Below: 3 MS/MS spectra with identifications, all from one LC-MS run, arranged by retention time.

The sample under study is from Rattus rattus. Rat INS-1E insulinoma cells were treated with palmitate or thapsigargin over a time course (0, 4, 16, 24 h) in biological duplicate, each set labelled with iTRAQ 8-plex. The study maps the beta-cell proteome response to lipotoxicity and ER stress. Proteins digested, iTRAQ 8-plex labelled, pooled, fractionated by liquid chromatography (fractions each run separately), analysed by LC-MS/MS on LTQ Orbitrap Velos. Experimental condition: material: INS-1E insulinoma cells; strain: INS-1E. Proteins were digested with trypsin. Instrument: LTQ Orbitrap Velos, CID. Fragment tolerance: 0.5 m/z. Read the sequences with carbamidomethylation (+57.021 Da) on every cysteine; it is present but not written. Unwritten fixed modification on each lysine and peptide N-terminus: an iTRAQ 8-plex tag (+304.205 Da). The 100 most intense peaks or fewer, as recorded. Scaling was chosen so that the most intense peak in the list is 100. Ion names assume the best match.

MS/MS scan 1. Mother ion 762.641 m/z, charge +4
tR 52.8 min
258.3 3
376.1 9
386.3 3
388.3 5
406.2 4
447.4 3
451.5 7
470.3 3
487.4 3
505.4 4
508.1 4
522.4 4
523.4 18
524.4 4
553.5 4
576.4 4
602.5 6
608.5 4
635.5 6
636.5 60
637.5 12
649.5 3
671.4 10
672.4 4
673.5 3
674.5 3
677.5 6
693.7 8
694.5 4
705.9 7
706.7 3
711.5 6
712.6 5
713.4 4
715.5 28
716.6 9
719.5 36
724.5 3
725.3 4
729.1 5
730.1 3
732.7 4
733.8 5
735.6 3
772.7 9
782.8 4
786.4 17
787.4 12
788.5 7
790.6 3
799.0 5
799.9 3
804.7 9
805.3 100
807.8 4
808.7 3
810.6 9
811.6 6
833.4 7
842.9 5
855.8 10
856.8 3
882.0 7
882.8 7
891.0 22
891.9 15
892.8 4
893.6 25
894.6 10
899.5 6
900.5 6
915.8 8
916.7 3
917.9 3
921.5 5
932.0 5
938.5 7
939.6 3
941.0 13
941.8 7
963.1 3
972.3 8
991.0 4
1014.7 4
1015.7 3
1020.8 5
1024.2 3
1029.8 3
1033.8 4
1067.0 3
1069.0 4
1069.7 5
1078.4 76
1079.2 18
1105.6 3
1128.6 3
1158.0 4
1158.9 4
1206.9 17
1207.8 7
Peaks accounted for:
y4: 487.4
y5: 602.5
y6: 715.5
y13 2+: 891.0
y14 2+: 972.3
y16 2+: 1078.4
y16 3+: 719.5
y17 3+: 772.7
y18 2+: 1206.9
b2: 523.4
b3: 636.5
b5: 893.6
b7: 1105.6
b2-H2O: 505.4
a3: 608.5
b2 M+1: 524.4
b3 M+1: 637.5
y6 M+1: 716.6
b5 M+1: 894.6
First choice: AM(ox)LPCPDYDTDTKTVLDQALR
Probability correct: 0.90
PTMs: oxidation on M2 | Protein match: Activating signal cointegrator 1 complex subunit 3 (Ascc3, F1LPQ2) | Residues: 1902-1922 | Measured neutral mass: 3046.535 Da

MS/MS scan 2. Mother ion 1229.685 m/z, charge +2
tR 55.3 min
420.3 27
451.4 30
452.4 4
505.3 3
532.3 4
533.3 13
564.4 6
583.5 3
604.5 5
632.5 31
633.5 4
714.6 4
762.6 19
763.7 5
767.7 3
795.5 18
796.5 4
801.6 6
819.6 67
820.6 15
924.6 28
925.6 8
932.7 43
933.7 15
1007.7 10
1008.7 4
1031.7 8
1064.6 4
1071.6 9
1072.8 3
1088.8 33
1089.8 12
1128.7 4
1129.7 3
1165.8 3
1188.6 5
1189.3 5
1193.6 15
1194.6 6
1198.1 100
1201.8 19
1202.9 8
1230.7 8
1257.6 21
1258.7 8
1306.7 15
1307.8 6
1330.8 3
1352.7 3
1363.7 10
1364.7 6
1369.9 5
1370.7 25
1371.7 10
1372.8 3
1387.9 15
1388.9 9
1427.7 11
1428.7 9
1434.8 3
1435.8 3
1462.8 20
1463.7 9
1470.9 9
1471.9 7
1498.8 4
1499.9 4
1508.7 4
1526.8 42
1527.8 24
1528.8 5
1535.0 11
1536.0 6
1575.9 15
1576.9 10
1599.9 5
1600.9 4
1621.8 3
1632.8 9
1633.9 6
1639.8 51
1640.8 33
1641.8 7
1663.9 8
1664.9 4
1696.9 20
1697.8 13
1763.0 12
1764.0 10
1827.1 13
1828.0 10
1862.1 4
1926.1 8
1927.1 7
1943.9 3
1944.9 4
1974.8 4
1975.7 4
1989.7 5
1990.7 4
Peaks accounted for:
y1: 451.4
y2: 564.4
y4: 762.6
y5: 819.6
y6: 932.7
y7: 1031.7
y8: 1088.8
y9: 1201.8
y10: 1330.8
y11: 1387.9
y12: 1535.0
y13: 1663.9
y14: 1827.1
y15: 1926.1
b1: 420.3
b2: 533.3
b3: 632.5
b4: 795.5
b5: 924.6
b6: 1071.6
b7: 1128.7
b8: 1257.6
b9: 1370.7
b10: 1427.7
b11: 1526.8
b12: 1639.8
b13: 1696.9
y5-H2O: 801.6
y11-H2O: 1369.9
b9-H2O: 1352.7
a2: 505.3
a3: 604.5
a11: 1498.8
y1 M+1: 452.4
b3 M+1: 633.5
y4 M+1: 763.7
b4 M+1: 796.5
y5 M+1: 820.6
b5 M+1: 925.6
y6 M+1: 933.7
b6 M+1: 1072.8
y8 M+1: 1089.8
b7 M+1: 1129.7
y9 M+1: 1202.9
b8 M+1: 1258.7
b9 M+1: 1371.7
y11 M+1: 1388.9
b10 M+1: 1428.7
b11 M+1: 1527.8
y12 M+1: 1536.0
b12 M+1: 1640.8
y13 M+1: 1664.9
b13 M+1: 1697.8
y14 M+1: 1828.0
y15 M+1: 1927.1
First choice: DIVYEM(ox)GELGVLGPTIK
Probability correct: 0.99
PTMs: oxidation on M6 | Protein match: Glutaryl-CoA dehydrogenase, mitochondrial (Gcdh, A6IY64) | Residues: 104-120 | Measured neutral mass: 2457.355 Da

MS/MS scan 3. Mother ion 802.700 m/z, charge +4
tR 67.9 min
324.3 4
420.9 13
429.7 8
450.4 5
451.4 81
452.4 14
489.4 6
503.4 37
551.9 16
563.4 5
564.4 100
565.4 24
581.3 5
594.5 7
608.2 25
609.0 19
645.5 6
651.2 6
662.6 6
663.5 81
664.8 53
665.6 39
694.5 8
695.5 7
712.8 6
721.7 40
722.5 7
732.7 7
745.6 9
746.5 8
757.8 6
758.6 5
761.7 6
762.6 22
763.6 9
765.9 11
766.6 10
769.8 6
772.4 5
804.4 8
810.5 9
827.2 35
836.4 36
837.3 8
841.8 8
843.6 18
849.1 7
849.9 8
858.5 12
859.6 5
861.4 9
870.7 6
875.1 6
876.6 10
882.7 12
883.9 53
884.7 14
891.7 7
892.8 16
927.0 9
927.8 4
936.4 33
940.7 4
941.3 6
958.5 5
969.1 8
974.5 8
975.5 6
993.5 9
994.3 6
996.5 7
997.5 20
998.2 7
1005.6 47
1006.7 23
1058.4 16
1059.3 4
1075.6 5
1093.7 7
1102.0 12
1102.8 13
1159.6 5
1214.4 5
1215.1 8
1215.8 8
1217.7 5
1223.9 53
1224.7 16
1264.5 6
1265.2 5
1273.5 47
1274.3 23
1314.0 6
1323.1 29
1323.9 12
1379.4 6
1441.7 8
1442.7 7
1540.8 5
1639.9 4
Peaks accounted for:
y1: 451.4
y2: 564.4
y3: 663.5
y4: 762.6
y5: 891.7
y6: 1006.7
y7: 1093.7
y13 2+: 883.9
y14 2+: 940.7
y15 2+: 997.5
b5: 858.5
b6: 1005.6
b6 2+: 503.4
b7 2+: 551.9
b8: 1215.8
b10 2+: 721.7
b12 2+: 836.4
b13 2+: 892.8
b14 2+: 936.4
b15 2+: 993.5
b16 2+: 1058.4
b19 2+: 1223.9
b20 2+: 1273.5
b21 2+: 1323.1
b22 2+: 1379.4
y7-H2O: 1075.6
b12-H2O 2+: 827.2
b14-H2O 2+: 927.0
b17 2+ or y17 2+: 1102.0
y1 M+1: 452.4
y2 M+1: 565.4
y4 M+1: 763.6
b5 M+1: 859.6
First choice: HTDSLFPILLQTLSDESDEVVLK
Probability correct: 0.90
PTMs: only the fixed ones | Protein match: Protein VAC14 homolog (Vac14, Q80W92) | Residues: 440-462 | Measured neutral mass: 3206.771 Da